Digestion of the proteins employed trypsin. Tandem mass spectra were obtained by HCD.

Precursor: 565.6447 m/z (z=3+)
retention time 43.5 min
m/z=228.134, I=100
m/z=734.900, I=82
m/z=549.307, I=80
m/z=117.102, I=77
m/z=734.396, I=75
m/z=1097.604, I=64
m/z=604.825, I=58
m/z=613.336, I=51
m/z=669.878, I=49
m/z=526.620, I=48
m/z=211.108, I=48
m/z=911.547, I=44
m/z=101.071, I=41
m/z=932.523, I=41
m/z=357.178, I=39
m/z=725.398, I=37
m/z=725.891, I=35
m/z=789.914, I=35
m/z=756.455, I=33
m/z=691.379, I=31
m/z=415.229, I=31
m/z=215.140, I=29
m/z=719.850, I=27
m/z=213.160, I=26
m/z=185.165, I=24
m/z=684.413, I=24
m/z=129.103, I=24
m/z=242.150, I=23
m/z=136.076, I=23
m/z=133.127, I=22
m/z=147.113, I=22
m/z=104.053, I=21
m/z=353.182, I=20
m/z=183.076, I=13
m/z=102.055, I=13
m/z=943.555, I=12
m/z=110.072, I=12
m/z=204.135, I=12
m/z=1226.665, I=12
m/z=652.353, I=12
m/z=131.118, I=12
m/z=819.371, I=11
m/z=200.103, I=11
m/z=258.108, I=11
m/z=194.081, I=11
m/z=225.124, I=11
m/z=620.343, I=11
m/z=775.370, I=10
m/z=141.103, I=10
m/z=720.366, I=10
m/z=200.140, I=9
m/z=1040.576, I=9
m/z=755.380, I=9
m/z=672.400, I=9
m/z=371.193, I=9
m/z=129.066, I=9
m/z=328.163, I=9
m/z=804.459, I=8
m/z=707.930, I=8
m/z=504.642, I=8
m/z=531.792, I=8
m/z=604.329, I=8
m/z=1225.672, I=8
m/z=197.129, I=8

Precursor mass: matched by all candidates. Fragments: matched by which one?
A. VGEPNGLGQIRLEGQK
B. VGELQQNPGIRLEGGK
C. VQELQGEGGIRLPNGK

The answer is C, VQELQGEGGIRLPNGK.

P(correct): 0.99
Fragment ions:
b2	228.134
y14++ M+1	734.900
y11++	549.307
y14++	734.396
y11	1097.604
y12-NH3++	604.825
y12++	613.336
y13++	669.878
b2-NH3	211.108
y9	911.547
immonium Q	101.071
b3	357.178
y14-H2O++	725.398
y14-NH3++	725.891
y15-NH3++	789.914
y4	415.229
y6	684.413
y1-H2O	129.103
LQ internal	242.150
y1	147.113
QEL-H2O internal	353.182
immonium E	102.055
y2	204.135
y12 M+1	1226.665
QE internal	258.108
a2	200.140
y10	1040.576
QEL internal	371.193
y12-H2O++	604.329
y12	1225.672
Probably co-isolated: AQGAIAMASIAK (2+, m/z 566.31): b2 200.103, b4 328.163, y6 620.343, y7 691.379, y8 804.459, y10 932.523